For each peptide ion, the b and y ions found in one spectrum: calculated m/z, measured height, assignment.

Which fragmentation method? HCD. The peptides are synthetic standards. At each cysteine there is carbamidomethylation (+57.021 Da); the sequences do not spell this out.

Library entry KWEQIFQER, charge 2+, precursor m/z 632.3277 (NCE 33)
(175.119,97) [y1]
(304.162,17) [y2]
(432.220,29) [y3]
(579.289,28) [y4]
(692.373,32) [y5]
(820.431,32) [y6]
(949.474,100) [y7]
(1135.553,81) [y8]

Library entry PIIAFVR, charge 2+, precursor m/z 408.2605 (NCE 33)
(175.119,71) [y1]
(211.144,30) [b2]
(274.187,6) [y2]
(421.256,11) [y3]
(492.293,47) [y4]
(605.377,100) [y5]
(718.461,41) [y6]

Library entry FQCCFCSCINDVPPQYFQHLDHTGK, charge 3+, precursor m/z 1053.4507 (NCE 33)
(147.113,10) [y1]
(204.134,6) [y2]
(276.134,38) [b2]
(305.182,12) [y3]
(436.165,16) [b3]
(442.241,14) [y4]
(557.268,8) [y5]
(596.196,6) [b4]
(735.860,15) [y12++]
(743.264,9) [b5]
(784.386,100) [y13++]
(807.411,15) [y7]
(833.920,7) [y14++]
(935.469,8) [y8]
(1082.538,10) [y9]
(1245.601,13) [y10]
(1470.712,28) [y12]
(1567.765,61) [y13]

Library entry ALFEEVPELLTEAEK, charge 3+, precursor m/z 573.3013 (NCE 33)
(147.113,15) [y1]
(185.128,26) [b2]
(276.155,15) [y2]
(289.145,2) [y5++]
(332.197,11) [b3]
(345.687,4) [y6++]
(347.193,32) [y3]
(461.239,11) [b4]
(476.235,24) [y4]
(515.277,44) [y9++]
(577.283,100) [y5]
(590.282,26) [b5]
(689.350,33) [b6]
(690.367,86) [y6]
(786.403,3) [b7]
(803.451,62) [y7]
(915.446,7) [b8]
(932.494,27) [y8]
(1028.530,3) [b9]
(1029.546,79) [y9]
(1128.615,6) [y10]
(1257.657,5) [y11]

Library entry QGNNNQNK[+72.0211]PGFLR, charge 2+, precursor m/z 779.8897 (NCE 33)
(175.119,15) [y1]
(186.087,4) [b2]
(288.203,10) [y2]
(300.130,2) [b3]
(395.235,1) [y6++]
(414.173,1) [b4]
(435.271,4) [y3]
(492.293,6) [y4]
(528.216,3) [b5]
(534.247,3) [b9++]
(589.346,100) [y5]
(770.318,1) [b7]
(789.462,18) [y6]
(903.505,25) [y7]
(1031.563,13) [y8]
(1145.606,13) [y9]
(1259.649,7) [y10]
(1373.692,3) [y11]
(1430.714,2) [y12]

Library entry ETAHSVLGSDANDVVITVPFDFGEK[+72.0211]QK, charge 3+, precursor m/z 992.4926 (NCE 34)
(147.113,65) [y1]
(661.352,18) [y5]
(738.378,31) [b7]
(808.420,33) [y6]
(1070.515,19) [y8]
(1167.568,100) [y9]
(1182.539,45) [b12]
(1266.636,43) [y10]
(1367.684,24) [y11]
(1423.714,48) [y26++]

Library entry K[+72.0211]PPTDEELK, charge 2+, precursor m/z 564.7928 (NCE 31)
(147.113,45) [y1]
(260.197,30) [y2]
(298.176,36) [b2]
(389.239,8) [y3]
(395.229,5) [b3]
(416.208,19) [y7++]
(464.735,67) [y8++]
(518.282,4) [y4]
(611.304,8) [b5]
(633.309,12) [y5]
(734.357,8) [y6]
(740.346,13) [b6]
(831.409,100) [y7]
(928.462,41) [y8]
(982.473,7) [b8]

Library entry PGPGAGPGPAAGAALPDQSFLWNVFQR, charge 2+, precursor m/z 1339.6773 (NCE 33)
(155.081,48) [b2]
(175.119,74) [y1]
(252.134,13) [b3]
(303.178,13) [y2]
(309.156,27) [b4]
(380.193,52) [b5]
(437.214,48) [b6]
(450.246,28) [y3]
(534.267,18) [b7]
(549.314,17) [y4]
(591.289,17) [b8]
(663.357,39) [y5]
(759.378,21) [b10]
(830.416,22) [b11]
(849.437,36) [y6]
(958.474,23) [b13]
(962.521,24) [y7]
(1029.511,21) [b14]
(1109.589,12) [y8]
(1121.574,11) [y21++]
(1142.595,38) [b15]
(1196.621,22) [y9]
(1324.680,59) [y10]
(1536.759,100) [y12]
(1649.844,20) [y13]
(1720.881,19) [y14]
(1848.939,24) [y16]

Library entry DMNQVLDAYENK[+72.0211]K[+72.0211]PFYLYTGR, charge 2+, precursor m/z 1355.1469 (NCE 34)
(175.119,21) [y1]
(232.140,7) [y2]
(247.075,19) [b2]
(333.188,17) [y3]
(361.118,12) [b3]
(489.176,27) [b4]
(496.251,21) [y4]
(588.245,13) [b5]
(609.336,17) [y5]
(772.399,13) [y6]
(887.393,3) [b8]
(1016.520,100) [y8]
(1216.636,21) [y9]
(1416.752,11) [y10]
(1530.795,13) [y11]
(1659.838,15) [y12]
(1822.901,11) [y13]
(1893.938,10) [y14]

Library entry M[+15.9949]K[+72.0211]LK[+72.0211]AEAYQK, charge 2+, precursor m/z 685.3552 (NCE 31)
(147.113,100) [y1]
(275.171,14) [y2]
(348.159,45) [b2]
(366.702,1) [b5++]
(431.223,10) [b6++]
(438.235,15) [y3]
(461.243,25) [b3]
(509.272,24) [y4]
(511.779,9) [y8++]
(611.838,1) [y9++]
(612.302,1) [b9++]
(638.314,17) [y5]
(661.359,12) [b4]
(709.352,40) [y6]
(732.396,2) [b5]
(861.439,5) [b6]
(909.468,38) [y7]
(932.476,4) [b7]
(1022.552,44) [y8]
(1095.539,1) [b8]
(1222.668,3) [y9]
(1223.598,2) [b9]

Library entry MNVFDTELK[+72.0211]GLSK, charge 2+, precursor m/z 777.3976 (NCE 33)
(147.113,25) [y1]
(234.145,10) [y2]
(246.091,73) [b2]
(345.159,19) [b3]
(347.229,100) [y3]
(404.250,20) [y4]
(492.228,1) [b4]
(604.366,17) [y5]
(717.451,10) [y6]
(846.493,6) [y7]
(947.541,14) [y8]
(1062.568,23) [y9]
(1209.636,32) [y10]
(1308.705,9) [y11]
(1422.747,1) [y12]

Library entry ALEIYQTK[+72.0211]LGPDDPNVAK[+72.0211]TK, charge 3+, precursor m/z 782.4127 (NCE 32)
(147.113,78) [y1]
(185.128,74) [b2]
(248.160,16) [y2]
(314.171,59) [b3]
(427.255,23) [b4]
(448.277,45) [y3]
(510.274,11) [b8++]
(519.314,37) [y4]
(590.318,8) [b5]
(607.307,46) [y11++]
(618.382,8) [y5]
(701.367,30) [b12++]
(718.377,60) [b6]
(732.425,15) [y6]
(807.406,27) [b14++]
(814.430,3) [y14++]
(829.478,100) [y7]
(944.505,47) [y8]
(949.481,5) [b17++]
(1019.541,33) [b8]
(1156.584,46) [y10]
(1213.606,17) [y11]